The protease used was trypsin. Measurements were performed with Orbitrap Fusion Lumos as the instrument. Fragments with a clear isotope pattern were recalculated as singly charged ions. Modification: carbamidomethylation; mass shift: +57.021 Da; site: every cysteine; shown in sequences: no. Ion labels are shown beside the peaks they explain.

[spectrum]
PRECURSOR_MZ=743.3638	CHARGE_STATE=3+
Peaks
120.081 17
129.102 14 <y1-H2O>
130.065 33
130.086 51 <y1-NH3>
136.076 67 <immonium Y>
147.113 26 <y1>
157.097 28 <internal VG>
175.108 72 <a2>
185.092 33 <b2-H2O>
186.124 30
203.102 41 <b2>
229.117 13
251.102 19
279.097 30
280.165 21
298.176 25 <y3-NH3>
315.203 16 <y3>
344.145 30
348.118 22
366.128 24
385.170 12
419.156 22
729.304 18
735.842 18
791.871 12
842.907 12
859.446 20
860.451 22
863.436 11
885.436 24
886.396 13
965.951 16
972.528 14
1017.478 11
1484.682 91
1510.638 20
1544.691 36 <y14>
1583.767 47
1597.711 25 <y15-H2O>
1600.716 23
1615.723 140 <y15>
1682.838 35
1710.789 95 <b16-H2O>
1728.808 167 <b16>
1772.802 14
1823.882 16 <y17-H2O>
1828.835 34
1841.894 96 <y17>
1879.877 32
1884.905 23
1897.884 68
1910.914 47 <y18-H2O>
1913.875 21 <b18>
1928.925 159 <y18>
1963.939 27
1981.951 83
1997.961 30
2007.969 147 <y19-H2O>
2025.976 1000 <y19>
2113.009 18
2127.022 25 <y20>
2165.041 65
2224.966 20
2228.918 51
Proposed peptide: TTPSIIAYTQDGETLVGQPAK with a calcium ion in place of two protons (+37.947 Da); the site is not settled
Match probability: 0.40
Measured neutral mass: 2227.070 Da